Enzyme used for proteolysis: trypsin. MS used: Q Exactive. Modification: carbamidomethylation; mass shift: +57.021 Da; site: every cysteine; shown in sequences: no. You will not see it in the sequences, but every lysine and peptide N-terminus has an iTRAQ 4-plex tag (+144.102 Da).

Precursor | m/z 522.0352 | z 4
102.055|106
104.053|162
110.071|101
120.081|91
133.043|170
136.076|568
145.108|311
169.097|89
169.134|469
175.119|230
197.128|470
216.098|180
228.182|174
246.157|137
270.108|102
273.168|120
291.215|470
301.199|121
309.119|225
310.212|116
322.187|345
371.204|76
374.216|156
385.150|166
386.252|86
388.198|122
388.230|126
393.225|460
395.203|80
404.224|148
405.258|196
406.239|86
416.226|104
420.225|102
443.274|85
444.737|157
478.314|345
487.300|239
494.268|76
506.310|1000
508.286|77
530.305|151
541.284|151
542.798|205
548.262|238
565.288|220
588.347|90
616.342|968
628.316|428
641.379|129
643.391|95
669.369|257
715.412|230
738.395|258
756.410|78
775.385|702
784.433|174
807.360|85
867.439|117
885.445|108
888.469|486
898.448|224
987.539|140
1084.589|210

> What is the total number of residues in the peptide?
Its length is 18 residues.

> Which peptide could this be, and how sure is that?
QTLEVSQAPVIFSHSAAR
Confidence in the match: 99%

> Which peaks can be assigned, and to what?
| m/z | ion |
|---|---|
| 175.12 | y1 |
| 246.16 | y2 |
| 404.22 | y4 |
| 541.28 | y5 |
| 628.32 | y6 |
| 775.39 | y7 |
| 388.20 | y7(2+) |
| 888.47 | y8 |
| 444.74 | y8(2+) |
| 987.54 | y9 |
| 494.27 | y9(2+) |
| 1084.59 | y10 |
| 542.80 | y10(2+) |
| 273.17 | b1 |
| 374.22 | b2 |
| 487.30 | b3 |
| 616.34 | b4 |
| 715.41 | b5 |
| 784.43 | b6-H2O |
| 588.35 | a4 |
| 310.21 | internal PVI |
| 102.06 | E immonium |
| 110.07 | H immonium |
| 120.08 | F immonium |
| 145.11 | tag ion |

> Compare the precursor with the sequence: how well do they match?
Theoretical m/z = 522.0357, thus error = -0.9 ppm.